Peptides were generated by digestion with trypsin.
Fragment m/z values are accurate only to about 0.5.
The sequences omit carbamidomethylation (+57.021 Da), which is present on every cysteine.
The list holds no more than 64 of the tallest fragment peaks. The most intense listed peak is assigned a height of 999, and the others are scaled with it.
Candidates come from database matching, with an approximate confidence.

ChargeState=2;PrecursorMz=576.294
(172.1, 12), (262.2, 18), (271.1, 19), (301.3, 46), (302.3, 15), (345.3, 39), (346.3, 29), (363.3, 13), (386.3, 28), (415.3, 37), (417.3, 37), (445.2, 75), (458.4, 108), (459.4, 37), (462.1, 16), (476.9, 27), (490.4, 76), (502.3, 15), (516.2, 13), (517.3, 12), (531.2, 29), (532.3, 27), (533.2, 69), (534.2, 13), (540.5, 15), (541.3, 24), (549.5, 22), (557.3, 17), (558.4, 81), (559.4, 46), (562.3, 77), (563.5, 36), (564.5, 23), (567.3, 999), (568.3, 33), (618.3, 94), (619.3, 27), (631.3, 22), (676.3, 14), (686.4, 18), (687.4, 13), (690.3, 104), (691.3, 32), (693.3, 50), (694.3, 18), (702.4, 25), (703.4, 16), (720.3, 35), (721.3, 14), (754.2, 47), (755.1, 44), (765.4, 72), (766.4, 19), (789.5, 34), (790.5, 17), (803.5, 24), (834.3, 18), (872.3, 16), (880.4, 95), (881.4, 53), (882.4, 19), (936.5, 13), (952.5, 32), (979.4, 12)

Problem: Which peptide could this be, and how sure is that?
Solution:
1) QAYVQFNPGK - 99%

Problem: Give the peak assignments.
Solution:
- 301.3: y3+
- 345.3: b3-H2O+
- 415.3: y4+
- 445.2: b4-NH3+
- 476.9: y8++
- 567.3: p-H2O++
- 690.3: y6+
- 691.3: y6+ iso1
- 720.3: b6-NH3+
- 721.3: b6-NH3+ iso1
- 789.5: y7+
- 790.5: y7+ iso1
- 952.5: y8+

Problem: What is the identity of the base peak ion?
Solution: The ion at m/z 567.3 is p-H2O++, corresponding to the whole peptide after loss of water.